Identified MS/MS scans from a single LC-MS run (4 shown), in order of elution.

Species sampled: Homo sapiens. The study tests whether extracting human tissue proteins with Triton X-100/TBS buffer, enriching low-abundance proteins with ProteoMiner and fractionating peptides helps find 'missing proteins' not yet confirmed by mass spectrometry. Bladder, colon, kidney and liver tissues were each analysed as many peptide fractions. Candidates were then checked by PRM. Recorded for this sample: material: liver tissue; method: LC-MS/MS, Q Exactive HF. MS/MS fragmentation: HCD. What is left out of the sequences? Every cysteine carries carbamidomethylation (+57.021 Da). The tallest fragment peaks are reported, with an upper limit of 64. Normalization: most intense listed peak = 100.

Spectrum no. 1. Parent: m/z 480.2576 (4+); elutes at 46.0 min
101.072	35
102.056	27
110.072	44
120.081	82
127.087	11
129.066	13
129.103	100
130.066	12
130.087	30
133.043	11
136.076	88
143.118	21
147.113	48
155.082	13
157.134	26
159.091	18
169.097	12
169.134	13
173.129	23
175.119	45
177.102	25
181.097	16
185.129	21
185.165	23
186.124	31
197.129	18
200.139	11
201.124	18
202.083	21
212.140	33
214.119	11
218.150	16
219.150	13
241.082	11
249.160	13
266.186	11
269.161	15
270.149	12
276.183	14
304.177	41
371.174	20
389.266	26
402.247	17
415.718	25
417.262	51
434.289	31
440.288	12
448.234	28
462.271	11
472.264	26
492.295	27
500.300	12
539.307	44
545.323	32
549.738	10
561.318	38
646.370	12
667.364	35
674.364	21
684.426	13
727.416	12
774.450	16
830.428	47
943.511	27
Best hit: RFLQESNVLYQHNLR selected as M+1 [very likely, 85%]
PTMs: none; Molecular formula: C85H133N27O24; Theoretical neutral mass: 1916.0017 Da; Protein: Signal transducer and activator of transcription 3 (STAT3, P40763); Protein positions: 70-84; Order taken from the database: R1-F2, S6-V8, N13-L14
Peak identities: {"Imm-Y": 136.076, "Imm-F": 120.081, "b3": 417.262, "y6": 830.428, "y1": 175.119, "Imm-H": 110.072, "y4": 539.307, "b2": 304.177, "y5": 667.364, "Imm-Q": 101.072, "b4": 545.323, "internal NV-CO": 186.124, "Imm-E": 102.056, "y7": 943.511, "a3": 389.266, "y7^2": 472.264, "y6^2": 415.718, "internal SN": 202.083, "b5": 674.364, "y3": 402.247, "a2": 276.183, "a5": 646.370, "internal NV": 214.119}

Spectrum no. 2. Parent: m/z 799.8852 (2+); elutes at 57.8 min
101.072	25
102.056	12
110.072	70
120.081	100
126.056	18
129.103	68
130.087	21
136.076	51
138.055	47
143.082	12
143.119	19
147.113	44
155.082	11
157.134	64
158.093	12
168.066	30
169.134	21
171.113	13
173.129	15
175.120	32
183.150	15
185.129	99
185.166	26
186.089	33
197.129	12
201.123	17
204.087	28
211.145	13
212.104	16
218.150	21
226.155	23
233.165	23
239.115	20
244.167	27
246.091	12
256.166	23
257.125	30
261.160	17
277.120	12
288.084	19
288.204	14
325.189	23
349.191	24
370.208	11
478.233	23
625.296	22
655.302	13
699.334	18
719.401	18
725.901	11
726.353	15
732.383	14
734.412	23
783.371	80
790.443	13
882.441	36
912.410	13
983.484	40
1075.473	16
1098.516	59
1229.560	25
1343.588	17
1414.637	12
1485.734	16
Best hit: IAANMDTVGTFEMAK [near certain, 99%]
PTMs: none; Molecular formula: C68H111N17O23S2; Theoretical neutral mass: 1597.7480 Da; Protein: GMP reductase 2 (GMPR2, Q9P2T1); Protein positions: 51-65; Order taken from the database: I1-A2, T10-F11
Peak identities: {"Imm-F": 120.081, "b2": 185.129, "y7": 783.371, "y1-H2O": 129.103, "a2": 157.134, "y10": 1098.516, "y1": 147.113, "y9": 983.484, "y8": 882.441, "internal AN": 186.089, "internal AAN": 257.125, "y11": 1229.560, "y3": 349.191, "y4": 478.233, "b3": 256.166, "y1-NH3": 130.087, "y2": 218.150, "y2-NH3": 201.123, "y12": 1343.588, "y6": 726.353, "internal AN-CO": 158.093, "internal FE": 277.120, "y13": 1414.637, "Imm-E": 102.056, "internal AA": 143.082, "internal NM": 246.091, "b4": 370.208}

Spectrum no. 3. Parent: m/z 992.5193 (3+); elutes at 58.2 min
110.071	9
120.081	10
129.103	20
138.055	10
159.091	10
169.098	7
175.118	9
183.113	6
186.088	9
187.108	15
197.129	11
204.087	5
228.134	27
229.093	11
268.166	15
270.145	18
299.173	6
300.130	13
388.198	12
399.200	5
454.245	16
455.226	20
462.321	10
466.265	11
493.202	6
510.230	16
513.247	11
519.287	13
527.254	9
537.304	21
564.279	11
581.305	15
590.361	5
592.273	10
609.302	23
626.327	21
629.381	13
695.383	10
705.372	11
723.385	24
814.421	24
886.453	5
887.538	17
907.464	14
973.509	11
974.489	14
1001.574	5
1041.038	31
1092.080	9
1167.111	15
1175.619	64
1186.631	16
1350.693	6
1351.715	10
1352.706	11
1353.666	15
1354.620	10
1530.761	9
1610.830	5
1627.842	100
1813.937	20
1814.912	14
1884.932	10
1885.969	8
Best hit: LNANNVPATPVAWPSQEGQNPSLSSIRK [near certain, 99%]
PTMs: none; Molecular formula: C129H207N39O42; Theoretical neutral mass: 2974.5261 Da; Protein: Carbamoyl-phosphate synthase [ammonia], mitochondrial (CPS1, P31327); Protein positions: 1398-1425; Order taken from the database: L1-N2, A8-T9, P10-V11, S15-E17, G18-Q19, P21-L23, S24-K28
Peak identities: {"y15": 1627.842, "y22^2": 1175.619, "y19^2": 1041.038, "b2": 228.134, "y15^2": 814.421, "b7": 723.385, "b6-NH3": 609.302, "b6": 626.327, "internal PATPVA": 537.304, "y1-H2O": 129.103, "y16": 1813.937, "internal PAT": 270.145, "y8": 887.538, "y11": 1186.631, "internal PVAW": 454.245, "b5-NH3": 510.230, "internal VPA": 268.166, "y22-NH3^2": 1167.111, "y16^2": 907.464, "b10-H2O": 974.489, "internal NAN": 300.130, "internal NN": 229.093, "b7-H2O": 705.372, "internal PATPV": 466.265, "internal VP": 197.129, "Imm-W": 159.091, "y17": 1884.932, "a7": 695.383, "b5": 527.254, "internal NA": 186.088, "y14": 1530.761, "internal PA": 169.098, "b3": 299.173, "internal ANNV": 399.200, "y15-NH3": 1610.830, "y9": 1001.574, "y5": 590.361}

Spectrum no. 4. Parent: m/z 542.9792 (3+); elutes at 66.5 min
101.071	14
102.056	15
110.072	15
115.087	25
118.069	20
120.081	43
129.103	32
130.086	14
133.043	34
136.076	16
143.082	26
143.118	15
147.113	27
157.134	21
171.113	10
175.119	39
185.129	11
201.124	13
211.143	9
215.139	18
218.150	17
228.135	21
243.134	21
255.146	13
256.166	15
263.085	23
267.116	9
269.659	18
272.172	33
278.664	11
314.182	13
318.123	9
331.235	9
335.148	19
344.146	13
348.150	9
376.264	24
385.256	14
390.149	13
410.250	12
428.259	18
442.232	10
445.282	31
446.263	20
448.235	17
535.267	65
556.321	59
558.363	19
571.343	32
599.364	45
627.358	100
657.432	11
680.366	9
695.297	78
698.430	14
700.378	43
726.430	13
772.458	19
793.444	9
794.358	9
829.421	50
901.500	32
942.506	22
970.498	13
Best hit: RVATQAVEDVLNIAK [near certain, 99%]
PTMs: none; Molecular formula: C70H123N21O23; Theoretical neutral mass: 1625.9101 Da; Protein: NAD kinase 2, mitochondrial (NADK2, Q4G0N4); Protein positions: 325-339; Order taken from the database: R1-T4
Peak identities: {"b6": 627.358, "b5": 556.321, "a6": 599.364, "y8": 901.500, "y1-H2O": 129.103, "y4": 445.282, "y1": 147.113, "a9": 942.506, "y5": 558.363, "y7": 772.458, "b4": 428.259, "b5-H2O^2": 269.659, "y2": 218.150, "Imm-E": 102.056, "y1-NH3": 130.086, "a7": 698.430, "Imm-Q": 101.071, "b9": 970.498, "b7": 726.430, "y2-NH3": 201.124, "b6^2": 314.182, "internal VED": 344.146, "b4-H2O": 410.250, "b5^2": 278.664, "y6": 657.432, "internal DVLN": 442.232, "y3": 331.235}